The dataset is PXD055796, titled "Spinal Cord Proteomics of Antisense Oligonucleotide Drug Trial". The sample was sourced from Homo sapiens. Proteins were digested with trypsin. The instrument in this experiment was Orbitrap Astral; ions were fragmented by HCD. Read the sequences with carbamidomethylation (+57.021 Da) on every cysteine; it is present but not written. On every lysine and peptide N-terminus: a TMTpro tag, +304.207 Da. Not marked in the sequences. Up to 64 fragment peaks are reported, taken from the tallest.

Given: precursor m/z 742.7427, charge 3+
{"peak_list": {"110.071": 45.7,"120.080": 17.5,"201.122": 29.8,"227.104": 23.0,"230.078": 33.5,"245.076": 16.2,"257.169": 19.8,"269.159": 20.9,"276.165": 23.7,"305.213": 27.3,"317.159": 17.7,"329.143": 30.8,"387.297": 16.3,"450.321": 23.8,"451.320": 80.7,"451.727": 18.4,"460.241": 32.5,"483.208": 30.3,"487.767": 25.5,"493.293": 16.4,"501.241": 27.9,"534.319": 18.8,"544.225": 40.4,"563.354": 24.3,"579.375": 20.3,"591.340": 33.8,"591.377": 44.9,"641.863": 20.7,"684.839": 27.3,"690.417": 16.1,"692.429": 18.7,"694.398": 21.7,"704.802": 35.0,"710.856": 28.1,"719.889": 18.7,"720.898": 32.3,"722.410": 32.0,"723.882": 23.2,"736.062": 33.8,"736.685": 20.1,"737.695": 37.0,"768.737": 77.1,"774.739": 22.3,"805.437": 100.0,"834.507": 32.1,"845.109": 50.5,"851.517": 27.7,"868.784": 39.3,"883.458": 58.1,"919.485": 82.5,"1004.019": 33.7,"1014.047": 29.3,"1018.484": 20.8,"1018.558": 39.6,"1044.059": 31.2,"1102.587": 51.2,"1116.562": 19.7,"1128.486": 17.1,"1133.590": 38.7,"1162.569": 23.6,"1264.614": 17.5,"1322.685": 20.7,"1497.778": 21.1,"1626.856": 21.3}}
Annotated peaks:
451.320: y1 +K
851.517: y5
534.319: b3 +AGT
591.340: b4 +G
690.417: b5 +V
805.437: b6 +D
919.485: b7 +N
1018.558: b8 +V
1133.590: b9 +D
591.377: y2-NH3
692.429: y3-NH3
834.507: y5-NH3
1116.562: b9-NH3
329.143: int(VDN)
305.213: cleaved tag
Likeliest peptide: AGTGVDNVDLEAATR(+0.98)K (high)
Theoretical neutral mass: 2225.2149 Da | From protein: D-3-phosphoglycerate dehydrogenase (PHGDH, O43175) | Organism: Homo sapiens | Observed mass: 2225.206 Da